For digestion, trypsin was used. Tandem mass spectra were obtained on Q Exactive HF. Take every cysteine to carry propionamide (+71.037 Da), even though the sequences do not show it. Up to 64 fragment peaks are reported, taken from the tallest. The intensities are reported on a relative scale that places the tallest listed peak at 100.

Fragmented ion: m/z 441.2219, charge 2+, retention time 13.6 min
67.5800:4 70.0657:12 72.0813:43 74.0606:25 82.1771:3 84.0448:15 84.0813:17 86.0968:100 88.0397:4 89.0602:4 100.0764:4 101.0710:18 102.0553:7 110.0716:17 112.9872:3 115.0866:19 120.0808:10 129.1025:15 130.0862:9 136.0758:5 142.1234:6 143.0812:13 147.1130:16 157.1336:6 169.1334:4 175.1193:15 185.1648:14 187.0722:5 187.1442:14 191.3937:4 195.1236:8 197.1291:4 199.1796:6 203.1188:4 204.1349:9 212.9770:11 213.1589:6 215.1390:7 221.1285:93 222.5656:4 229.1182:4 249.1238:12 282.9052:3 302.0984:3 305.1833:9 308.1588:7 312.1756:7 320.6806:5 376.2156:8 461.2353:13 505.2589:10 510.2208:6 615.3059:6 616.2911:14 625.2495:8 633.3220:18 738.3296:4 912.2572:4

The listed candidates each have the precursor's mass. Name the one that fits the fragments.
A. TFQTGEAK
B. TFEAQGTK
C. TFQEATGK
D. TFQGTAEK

C

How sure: 99%
Fragment assignments:
74.0606	a1
84.0448	Imm-E-H2O
84.0813	Imm-K-NH3
101.0710	Imm-Q
102.0553	Imm-E
120.0808	Imm-F
129.1025	y1-H2O
130.0862	y1-NH3
147.1130	y1
204.1349	y2
221.1285	a2
249.1238	b2
305.1833	y3
308.1588	y6-H2O++
376.2156	y4
505.2589	y5
615.3059	y6-H2O
616.2911	y6-NH3
633.3220	y6